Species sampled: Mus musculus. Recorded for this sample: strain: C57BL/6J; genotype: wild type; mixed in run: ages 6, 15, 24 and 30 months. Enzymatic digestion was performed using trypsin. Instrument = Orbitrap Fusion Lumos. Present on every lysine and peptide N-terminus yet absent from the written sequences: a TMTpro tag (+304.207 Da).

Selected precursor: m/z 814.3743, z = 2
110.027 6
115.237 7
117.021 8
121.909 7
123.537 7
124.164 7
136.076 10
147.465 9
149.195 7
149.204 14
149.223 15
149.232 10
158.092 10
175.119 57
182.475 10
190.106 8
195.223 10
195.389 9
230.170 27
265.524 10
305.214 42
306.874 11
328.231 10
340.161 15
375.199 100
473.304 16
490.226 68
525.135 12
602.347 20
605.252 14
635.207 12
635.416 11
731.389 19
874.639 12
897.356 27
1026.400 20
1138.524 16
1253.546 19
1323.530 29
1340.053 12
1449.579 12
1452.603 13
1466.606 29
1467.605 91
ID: PAEEYEDDAER - confident
Modifications: only the fixed ones
Elemental formula: C62[13C]7H103N15[15N]2O28
Calculated mass: 1626.7334 Da
Intensity explained: 50%
Bonds covered: 7 of 10
Source protein: Titin (Ttn, A2ASS6)
Taxon: Mus musculus
Precursor neutral mass: 1626.734 Da
Peak identities: 175.119 -> y1, 375.199 -> y3, 490.226 -> y4, 605.252 -> y5, 897.356 -> y7, 1026.400 -> y8, 473.304 -> b2, 602.347 -> b3, 731.389 -> b4, 1138.524 -> b7, 1253.546 -> b8, 158.092 -> y1-NH3, 136.076 -> Imm-Y, 305.214 -> tag ion